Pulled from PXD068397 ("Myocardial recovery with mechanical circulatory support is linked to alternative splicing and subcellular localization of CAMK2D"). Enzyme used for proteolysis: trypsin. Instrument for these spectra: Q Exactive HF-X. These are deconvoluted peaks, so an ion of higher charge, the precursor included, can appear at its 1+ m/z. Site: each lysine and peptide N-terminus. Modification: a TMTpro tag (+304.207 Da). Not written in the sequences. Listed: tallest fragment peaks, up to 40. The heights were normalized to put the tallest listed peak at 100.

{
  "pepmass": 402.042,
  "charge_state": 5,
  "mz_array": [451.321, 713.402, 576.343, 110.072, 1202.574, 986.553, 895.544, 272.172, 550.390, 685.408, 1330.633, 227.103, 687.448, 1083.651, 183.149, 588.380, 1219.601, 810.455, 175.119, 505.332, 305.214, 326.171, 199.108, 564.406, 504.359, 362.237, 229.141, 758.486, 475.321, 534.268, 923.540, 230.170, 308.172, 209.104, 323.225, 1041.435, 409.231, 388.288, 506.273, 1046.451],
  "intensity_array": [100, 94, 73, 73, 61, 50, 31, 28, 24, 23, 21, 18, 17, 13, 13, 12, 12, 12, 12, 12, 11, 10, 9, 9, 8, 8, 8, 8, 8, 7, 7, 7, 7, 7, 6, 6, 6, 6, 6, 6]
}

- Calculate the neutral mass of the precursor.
  2005.174 Da, i.e. (m/z − 1.00728) × 5.

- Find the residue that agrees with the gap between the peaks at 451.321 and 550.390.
  The difference is 99.069, which corresponds to valine (V), residue mass 99.068.

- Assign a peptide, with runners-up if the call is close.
  RDHPLPEVAHVK
Confidence: confident, 99%

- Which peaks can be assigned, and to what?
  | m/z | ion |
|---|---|
| 451.321 | y1 |
| 550.390 | y2 |
| 687.448 | y3 |
| 758.486 | y4 |
| 1083.651 | y7 |
| 576.343 | b2 |
| 713.402 | b3 |
| 810.455 | b4 |
| 923.540 | b5 |
| 685.408 | a3 |
| 895.544 | a5 |
| 199.108 | int(PE-CO) |
| 209.104 | int(AH) |
| 227.103 | int(PE) |
| 308.172 | int(VAH) |
| 326.171 | int(PEV) |
| 534.268 | int(PEVAH) |
| 110.072 | imm(H) |
| 305.214 | cleaved tag |

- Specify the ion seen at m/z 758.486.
  The peak at m/z 758.486 is assigned to y4, which represents the last 4 residues (AHVK), charge 1+.

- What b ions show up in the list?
  b2, b3, b4 and b5.

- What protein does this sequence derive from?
  Cytochrome c oxidase subunit 4 isoform 1, mitochondrial (COX4I1, P13073), residues 42 to 53.